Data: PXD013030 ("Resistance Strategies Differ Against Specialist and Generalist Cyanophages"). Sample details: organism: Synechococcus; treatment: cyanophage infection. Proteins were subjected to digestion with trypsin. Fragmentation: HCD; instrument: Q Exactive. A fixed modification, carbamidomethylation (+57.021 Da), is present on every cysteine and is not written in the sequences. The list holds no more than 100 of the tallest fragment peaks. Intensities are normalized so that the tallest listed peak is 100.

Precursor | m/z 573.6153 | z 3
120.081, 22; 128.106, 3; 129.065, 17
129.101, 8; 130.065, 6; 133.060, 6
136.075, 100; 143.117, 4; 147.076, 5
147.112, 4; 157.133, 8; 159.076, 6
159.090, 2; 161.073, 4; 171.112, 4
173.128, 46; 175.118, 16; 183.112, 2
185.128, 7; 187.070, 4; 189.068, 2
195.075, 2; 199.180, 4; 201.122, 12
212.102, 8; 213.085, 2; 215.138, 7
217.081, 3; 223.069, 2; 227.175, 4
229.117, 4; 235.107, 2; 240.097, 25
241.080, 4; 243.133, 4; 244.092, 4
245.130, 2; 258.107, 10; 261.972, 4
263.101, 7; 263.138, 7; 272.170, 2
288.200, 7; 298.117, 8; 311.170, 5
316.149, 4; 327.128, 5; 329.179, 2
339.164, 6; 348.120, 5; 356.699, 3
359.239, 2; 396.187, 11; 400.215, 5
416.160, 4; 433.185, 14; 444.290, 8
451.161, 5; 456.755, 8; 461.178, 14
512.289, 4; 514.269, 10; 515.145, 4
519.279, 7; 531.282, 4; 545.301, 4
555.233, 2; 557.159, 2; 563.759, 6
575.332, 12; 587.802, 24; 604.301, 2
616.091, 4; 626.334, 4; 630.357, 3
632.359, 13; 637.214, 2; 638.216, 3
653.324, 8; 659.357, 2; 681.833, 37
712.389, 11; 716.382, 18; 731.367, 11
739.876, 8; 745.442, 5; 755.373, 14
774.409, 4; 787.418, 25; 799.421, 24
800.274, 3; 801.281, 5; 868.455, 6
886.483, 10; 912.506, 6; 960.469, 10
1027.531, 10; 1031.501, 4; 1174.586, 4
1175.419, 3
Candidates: {"EQVGMFDISHMGVLR": 0.99}
Modifications: none
Elemental formula: C74H119N21O22S2
Theoretical neutral mass: 1717.8280 Da
Error: -2.3 ppm
Share of listed intensity explained: 34%
Bond coverage: 12 of 14
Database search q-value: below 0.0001
Precursor neutral mass: 1717.824 Da
Peak annotations:
  175.118 y1+ +R
  288.200 y2+ +L
  444.290 y4+ +GV
  575.332 y5+ +M
  712.389 y6+ +H
  356.699 y6++
  799.421 y7+ +S
  400.215 y7++
  912.506 y8+ +I
  456.755 y8++
  1027.531 y9+ +D
  514.269 y9++
  587.802 y10++ +F
  653.324 y11++ +M
  681.833 y12++ +G
  731.367 y13++ +V
  258.107 b2+ +EQ
  240.097 b2-H2O+
  241.080 b2-NH3+
  339.164 b3-H2O+
  396.187 b4-H2O+
  329.179 a3+
  316.149 int. DIS
  451.161 int. GMFD
  120.081 Imm-F